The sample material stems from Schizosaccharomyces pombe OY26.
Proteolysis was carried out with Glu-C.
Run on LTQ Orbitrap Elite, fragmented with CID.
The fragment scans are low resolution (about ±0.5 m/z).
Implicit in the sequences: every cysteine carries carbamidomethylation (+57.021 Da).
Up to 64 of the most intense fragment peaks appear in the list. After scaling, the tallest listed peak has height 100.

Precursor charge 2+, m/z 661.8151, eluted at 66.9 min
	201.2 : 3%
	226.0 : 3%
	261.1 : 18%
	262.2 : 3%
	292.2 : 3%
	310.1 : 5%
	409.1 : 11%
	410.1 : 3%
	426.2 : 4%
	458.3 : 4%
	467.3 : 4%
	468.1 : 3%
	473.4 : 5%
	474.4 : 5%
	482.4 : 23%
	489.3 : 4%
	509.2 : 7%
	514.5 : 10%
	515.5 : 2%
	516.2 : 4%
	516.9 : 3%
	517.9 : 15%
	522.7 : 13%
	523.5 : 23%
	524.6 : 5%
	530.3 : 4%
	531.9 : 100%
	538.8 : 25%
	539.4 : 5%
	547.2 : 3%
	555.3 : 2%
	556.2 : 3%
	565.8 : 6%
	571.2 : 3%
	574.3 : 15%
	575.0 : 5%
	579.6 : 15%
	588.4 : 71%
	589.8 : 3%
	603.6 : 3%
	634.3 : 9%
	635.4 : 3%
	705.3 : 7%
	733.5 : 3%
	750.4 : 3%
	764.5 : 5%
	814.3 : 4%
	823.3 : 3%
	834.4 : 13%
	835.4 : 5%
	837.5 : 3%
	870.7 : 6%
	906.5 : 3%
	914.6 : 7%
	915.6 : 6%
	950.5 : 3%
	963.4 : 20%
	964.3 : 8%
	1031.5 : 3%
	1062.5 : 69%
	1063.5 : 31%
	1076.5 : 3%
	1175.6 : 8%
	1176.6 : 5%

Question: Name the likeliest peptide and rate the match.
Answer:
1. GDHVPQAEEVIE (prob. 0.99)

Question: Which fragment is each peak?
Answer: 261.1 y(2) | 292.2 b(3)-H2O | 310.1 b(3) | 409.1 b(4) | 410.1 b(4) 13C | 482.4 b(9)(2+) | 489.3 y(4) | 522.7 b(10)-H2O(2+) | 531.9 b(10)(2+) | 588.4 b(11)(2+) | 634.3 b(6) | 635.4 b(6) 13C | 705.3 b(7) | 834.4 b(8) | 835.4 b(8) 13C | 963.4 b(9) | 964.3 b(9) 13C | 1062.5 b(10) | 1063.5 b(10) 13C | 1175.6 b(11) | 1176.6 b(11) 13C

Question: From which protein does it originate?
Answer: Small ribosomal subunit protein eS12B (rps1202, O74322), residues 5 to 16.

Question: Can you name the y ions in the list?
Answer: y2 and y4.